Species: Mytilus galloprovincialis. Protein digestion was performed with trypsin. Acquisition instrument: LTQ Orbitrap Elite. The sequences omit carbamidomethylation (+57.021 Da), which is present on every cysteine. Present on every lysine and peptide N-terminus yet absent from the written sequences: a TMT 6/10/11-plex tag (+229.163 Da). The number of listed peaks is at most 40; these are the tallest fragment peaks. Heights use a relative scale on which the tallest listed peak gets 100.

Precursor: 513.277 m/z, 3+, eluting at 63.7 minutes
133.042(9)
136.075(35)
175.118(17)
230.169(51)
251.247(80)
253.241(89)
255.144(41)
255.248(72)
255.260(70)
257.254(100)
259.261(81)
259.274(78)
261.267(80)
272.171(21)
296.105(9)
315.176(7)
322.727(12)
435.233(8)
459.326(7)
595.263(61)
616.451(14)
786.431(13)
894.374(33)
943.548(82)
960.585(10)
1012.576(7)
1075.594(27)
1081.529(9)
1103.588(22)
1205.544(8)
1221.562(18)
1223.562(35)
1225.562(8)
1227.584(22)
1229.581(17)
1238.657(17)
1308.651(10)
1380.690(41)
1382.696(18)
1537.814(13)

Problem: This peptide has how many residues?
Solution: Peptide length = 9 residues.

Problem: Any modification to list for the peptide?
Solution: None.

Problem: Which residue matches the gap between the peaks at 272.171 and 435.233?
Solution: Observed 163.062, residue mass 163.063, matched to tyrosine (Y).

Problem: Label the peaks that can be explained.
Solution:
- 133.04: imm. C(cam)
- 136.08: imm. Y
- 175.12: y1+
- 230.17: intact tag
- 255.14: y2-NH3+
- 272.17: y2+
- 322.73: b2++
- 435.23: y3+
- 595.26: y4+
- 616.45: a2+
- 894.37: y7+
- 1075.59: a6+
- 1103.59: b6+
- 1537.81: precursor+

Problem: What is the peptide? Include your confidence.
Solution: GKPSDCYPR (0.99)

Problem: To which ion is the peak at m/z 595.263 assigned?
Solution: What appears at m/z 595.263 is y4+, namely the last 4 residues (CYPR), charge 1+.

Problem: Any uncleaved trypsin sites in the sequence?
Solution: None were missed.

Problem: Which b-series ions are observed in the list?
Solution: b2 and b6.